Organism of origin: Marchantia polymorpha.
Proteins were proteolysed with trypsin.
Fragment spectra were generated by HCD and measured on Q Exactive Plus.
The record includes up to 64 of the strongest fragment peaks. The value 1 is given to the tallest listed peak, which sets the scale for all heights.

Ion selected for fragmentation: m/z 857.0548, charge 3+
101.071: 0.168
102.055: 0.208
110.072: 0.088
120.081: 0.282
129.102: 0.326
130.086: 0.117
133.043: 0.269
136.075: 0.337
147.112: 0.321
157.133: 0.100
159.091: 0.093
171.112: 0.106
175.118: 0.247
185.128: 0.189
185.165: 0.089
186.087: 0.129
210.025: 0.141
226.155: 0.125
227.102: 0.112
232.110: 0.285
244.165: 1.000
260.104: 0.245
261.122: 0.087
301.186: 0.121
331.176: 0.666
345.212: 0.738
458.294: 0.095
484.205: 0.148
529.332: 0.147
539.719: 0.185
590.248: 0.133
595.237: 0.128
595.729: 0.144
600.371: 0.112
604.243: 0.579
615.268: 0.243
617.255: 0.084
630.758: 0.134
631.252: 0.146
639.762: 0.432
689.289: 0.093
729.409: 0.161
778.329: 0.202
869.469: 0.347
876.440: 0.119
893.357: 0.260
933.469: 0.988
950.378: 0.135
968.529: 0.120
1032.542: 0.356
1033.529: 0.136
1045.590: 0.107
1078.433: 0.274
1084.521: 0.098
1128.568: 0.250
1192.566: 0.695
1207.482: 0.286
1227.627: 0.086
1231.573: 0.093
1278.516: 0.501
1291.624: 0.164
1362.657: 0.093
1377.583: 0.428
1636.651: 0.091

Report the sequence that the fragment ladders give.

Charge 3+ and m/z 857.0548 put the neutral mass of the precursor at 2568.143 Da.

y ladder, read from the C-terminal end, beginning with water plus a proton (19.018):
y1 147.112: +128.094 = K
y2 244.165: +97.053 = P
y3 345.212: +101.047 = T
y4 458.294: +113.082 = L/I
y5 529.332: +71.038 = A
y6 600.371: +71.039 = A
y7 729.409: +129.038 = E
y8 876.440: +147.031 = M(+15.99)
y9 933.469: +57.029 = G
y10 1032.542: +99.073 = V
y11 1192.566: +160.024 = C(+57.02)
y12 1291.624: +99.058 = V
y13 1362.657: +71.033 = A
The whole peptide (MH+) lies 1206.49 above the last y ion, matching a gap of unknown composition

b ladder as read from the N-terminus, with a proton (1.007) as the base:
b(n) 615.268: +614.261 = a gap of unknown composition
b(n) 778.329: +163.061 = Y
b(n) 893.357: +115.028 = D
b(n) 950.378: +57.021 = G
b(n) 1078.433: +128.055 = Q
b(n) 1207.482: +129.049 = E
b(n) 1278.516: +71.034 = A
b(n) 1377.583: +99.067 = V

Together the steps give <gap 614.261>YDGQEAVC[+57.0215]VGM[+15.9949]EAALTPK, with each open stretch written as its mass. Each L may be isoleucine.

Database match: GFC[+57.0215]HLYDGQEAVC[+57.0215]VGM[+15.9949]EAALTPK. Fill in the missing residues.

614.261 = GFC[+57.0215]HL (calculated 614.264)
The peptide's calculated mass is 2568.145 Da.

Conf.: 99%
Peaks accounted for: imm Q (101.07), imm E (102.06), imm H (110.07), imm F (120.08), y1-18 (129.10), y1-17 (130.09), imm C(cam) (133.04), imm Y (136.08), y1 (147.11), internal AL-28 (157.13), internal AV (171.11), internal AL (185.13), internal GQ (186.09), y2-18 (226.16), internal VC[+57.0215]-28 (232.11), y2 (244.17), internal VC[+57.0215] (260.10), y3 (345.21), y4 (458.29), y5 (529.33), b9(2+) (539.72), b10-18(2+) (595.24), b10-17(2+) (595.73), y6 (600.37), b10(2+) (604.24), b5 (615.27), b11-18(2+) (630.76), b11-17(2+) (631.25), b11(2+) (639.76), b12(2+) (689.29), y7 (729.41), b6 (778.33), y9-64 (869.47), y8 (876.44), b7 (893.36), y9 (933.47), b8 (950.38), y10 (1032.54), b9 (1078.43), y11-64 (1128.57), y11 (1192.57), b10 (1207.48), y12-64 (1227.63), b11 (1278.52), y12 (1291.62), y13 (1362.66), b12 (1377.58)